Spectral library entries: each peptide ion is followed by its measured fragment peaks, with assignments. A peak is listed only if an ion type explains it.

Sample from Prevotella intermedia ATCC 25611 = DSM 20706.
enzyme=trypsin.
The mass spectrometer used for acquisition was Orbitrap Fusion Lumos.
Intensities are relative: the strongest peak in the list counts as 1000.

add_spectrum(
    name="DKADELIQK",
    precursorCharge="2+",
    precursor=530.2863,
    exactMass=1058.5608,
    masses=[84.08, 86.10, 101.07, 129.10, 130.09, 147.11, 226.12, 244.13, 257.16, 258.15, 275.17, 315.17, 472.78, 630.39, 672.32, 745.41, 785.41, 816.45],
    heights=[298, 297, 67, 1000, 249, 403, 173, 119, 87, 180, 104, 93, 107, 74, 68, 257, 69, 470],
    label=["imm(K-NH3)", "imm(L/I)", "imm(Q)", "y1-H2O", "y1-NH3", "y1", "b2-H2O", "b2", "y2-H2O", "y2-NH3", "y2", "b3", "y8^2", "y5", "b6", "y6", "b7", "y7"]
)
Estimated probability: 99%